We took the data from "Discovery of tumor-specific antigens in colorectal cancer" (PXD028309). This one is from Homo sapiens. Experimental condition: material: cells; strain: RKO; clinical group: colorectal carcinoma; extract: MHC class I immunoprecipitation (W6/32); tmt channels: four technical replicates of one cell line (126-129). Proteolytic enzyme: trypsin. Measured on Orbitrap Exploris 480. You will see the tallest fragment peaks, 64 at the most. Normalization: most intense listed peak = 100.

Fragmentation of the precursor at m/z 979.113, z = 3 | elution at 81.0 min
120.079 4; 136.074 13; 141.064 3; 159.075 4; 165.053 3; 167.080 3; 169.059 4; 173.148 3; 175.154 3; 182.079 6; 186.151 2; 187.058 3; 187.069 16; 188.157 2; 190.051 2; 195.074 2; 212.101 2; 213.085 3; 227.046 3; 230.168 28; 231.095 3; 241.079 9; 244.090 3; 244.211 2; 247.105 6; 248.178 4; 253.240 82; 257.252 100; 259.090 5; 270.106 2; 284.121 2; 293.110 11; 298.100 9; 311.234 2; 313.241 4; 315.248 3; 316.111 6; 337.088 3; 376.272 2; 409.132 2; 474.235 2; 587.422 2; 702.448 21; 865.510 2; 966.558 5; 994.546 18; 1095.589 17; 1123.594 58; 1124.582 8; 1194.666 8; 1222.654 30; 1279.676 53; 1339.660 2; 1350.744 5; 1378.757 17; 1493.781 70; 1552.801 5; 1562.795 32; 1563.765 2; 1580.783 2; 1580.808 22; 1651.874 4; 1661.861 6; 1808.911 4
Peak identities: 182.079 (y1) | 587.422 (b1) | 702.448 (b2) | 865.510 (b3) | 994.546 (b4) | 1123.594 (b5) | 1222.654 (b6) | 1279.676 (b7) | 1378.757 (b8) | 1493.781 (b9) | 1580.808 (b10) | 1808.911 (b12) | 293.110 (y2-18) | 1562.795 (b10-18) | 1563.765 (b10-17) | 1661.861 (b11-18) | 966.558 (a4) | 1194.666 (a6) | 1552.801 (a10) | 159.075 (int. EG-28) | 169.059 (int. EG-18) | 187.069 (int. EG) | 231.095 (int. EE-28) | 241.079 (int. EE-18) | 244.090 (int. GEG) | 259.090 (int. EE) | 298.100 (int. EGE-18) | 316.111 (int. EGE) | 136.074 (immonium Y) | 230.168 (tag ion)
Likeliest peptide: [+229.1629]-K[+229.1629]DYEEVGVDSVEGEGEEEGEEY, probability 99%
Elemental formula: C119[13C]8H189N25[15N]2O52; Calculated monoisotopic mass: 2934.3184 Da; Cleavages seen: 12 of 21; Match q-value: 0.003; Measured neutral mass: 2934.317 Da; Residues whose order the peaks leave open: V11-E12, G13-E21